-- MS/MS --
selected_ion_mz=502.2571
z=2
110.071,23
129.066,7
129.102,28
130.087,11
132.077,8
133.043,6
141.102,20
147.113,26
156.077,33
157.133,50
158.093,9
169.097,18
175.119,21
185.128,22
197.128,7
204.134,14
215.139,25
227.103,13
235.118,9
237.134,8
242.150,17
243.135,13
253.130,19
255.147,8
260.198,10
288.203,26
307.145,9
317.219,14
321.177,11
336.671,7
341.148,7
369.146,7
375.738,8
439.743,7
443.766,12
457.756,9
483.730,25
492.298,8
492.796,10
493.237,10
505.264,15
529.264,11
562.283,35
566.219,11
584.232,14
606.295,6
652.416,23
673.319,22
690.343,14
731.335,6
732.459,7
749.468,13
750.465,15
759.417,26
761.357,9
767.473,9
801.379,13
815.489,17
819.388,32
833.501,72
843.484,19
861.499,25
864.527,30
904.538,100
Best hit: ALEQGPSSSK
Confidence in the match: 99%
Modified residues: none
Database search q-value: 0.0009
Matched peaks: 129.102 y1-H2O, 130.087 y1-NH3, 147.113 y1, 157.133 a2, 185.128 b2, 321.177 y3, 336.671 y7-H2O++, 505.264 y5, 562.283 y6, 673.319 y7-NH3, 690.343 y7, 801.379 y8-H2O, 819.388 y8

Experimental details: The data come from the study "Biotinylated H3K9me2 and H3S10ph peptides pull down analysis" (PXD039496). Origin (species): Mus musculus. Recorded for this sample: strain: EGFP-SSC cell line; material: spermatogonial stem cell lysate; treatment: H3S10ph peptide bait; time: 48 h differentiation co-culture; extract: biotin-streptavidin peptide pull-down, on-bead digest. The digestion used trypsin. What were the spectra measured on? Orbitrap Fusion Lumos. Fragments with a clear isotope pattern were recalculated as singly charged ions.